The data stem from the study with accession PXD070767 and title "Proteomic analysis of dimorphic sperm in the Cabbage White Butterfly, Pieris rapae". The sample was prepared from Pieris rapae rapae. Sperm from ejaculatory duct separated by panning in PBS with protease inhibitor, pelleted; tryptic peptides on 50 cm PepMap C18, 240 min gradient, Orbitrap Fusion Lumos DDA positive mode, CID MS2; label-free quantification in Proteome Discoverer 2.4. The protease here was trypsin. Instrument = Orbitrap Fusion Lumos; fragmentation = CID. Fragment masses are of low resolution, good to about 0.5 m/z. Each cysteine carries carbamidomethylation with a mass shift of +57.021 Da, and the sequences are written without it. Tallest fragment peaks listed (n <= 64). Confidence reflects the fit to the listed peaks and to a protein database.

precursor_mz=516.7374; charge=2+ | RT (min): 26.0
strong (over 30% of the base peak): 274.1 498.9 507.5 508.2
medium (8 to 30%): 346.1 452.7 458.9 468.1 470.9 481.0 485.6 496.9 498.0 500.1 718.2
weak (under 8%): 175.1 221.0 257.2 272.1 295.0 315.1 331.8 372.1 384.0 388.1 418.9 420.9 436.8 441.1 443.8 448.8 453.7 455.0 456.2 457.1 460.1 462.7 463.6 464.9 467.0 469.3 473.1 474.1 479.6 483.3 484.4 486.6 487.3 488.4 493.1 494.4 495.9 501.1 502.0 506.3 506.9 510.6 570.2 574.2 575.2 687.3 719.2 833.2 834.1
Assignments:
ion	m/z
y1 +R	175.1
y3 +NG	346.1
y7	718.2
y8 +D	833.2
y9++ +A	452.7
b4	315.1
b5 +G	372.1
b8 +SDI	687.3
b6 or y4	458.9
parent-H2O++	507.5
y8 iso1	834.1
Call: GAADGSDINGR (99%)
PTMs: none; Cleavages seen: 6 of 10; Protein match: Single domain-containing protein (PMACD_LOCUS20, A0A821KUR9); Order not shown by the fragments: G1-A2, S6-I8, N9-G10